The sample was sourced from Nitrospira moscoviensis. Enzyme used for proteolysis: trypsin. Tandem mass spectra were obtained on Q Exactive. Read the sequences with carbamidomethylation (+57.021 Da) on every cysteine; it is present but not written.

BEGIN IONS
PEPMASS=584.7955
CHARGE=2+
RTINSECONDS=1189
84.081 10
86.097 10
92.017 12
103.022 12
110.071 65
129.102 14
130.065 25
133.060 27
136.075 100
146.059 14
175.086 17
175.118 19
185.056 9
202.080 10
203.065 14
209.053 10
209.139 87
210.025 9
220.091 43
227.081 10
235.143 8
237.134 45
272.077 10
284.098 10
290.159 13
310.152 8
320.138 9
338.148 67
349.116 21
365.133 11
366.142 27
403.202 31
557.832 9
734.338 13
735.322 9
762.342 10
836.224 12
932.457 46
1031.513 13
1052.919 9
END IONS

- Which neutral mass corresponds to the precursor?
  Subtract 1.00728 from the m/z and multiply the result by 2: 1167.576 Da.

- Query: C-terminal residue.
  Residue: arginine (R).

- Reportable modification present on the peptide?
  No, none.

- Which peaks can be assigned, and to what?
  y1 +R (175.118), y4 +GNG (403.202), y7 +IMD (762.342), y9 +AV (932.457), y10 +V (1031.513), b2 +HV (237.134), b3-H2O (290.159), a2 (209.139), immonium L/I (86.097), immonium H (110.071)

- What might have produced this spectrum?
  HVAVIMDGNGR, probability 99%

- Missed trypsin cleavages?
  There are none.

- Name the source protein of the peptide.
  Isoprenyl transferase (ispU, A0A0K2GA60), residues 29 to 39.

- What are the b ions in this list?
  b2.

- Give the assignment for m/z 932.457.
  You are looking at y9 at m/z 932.457, which corresponds to the last 9 residues (AVIMDGNGR), charge 1+.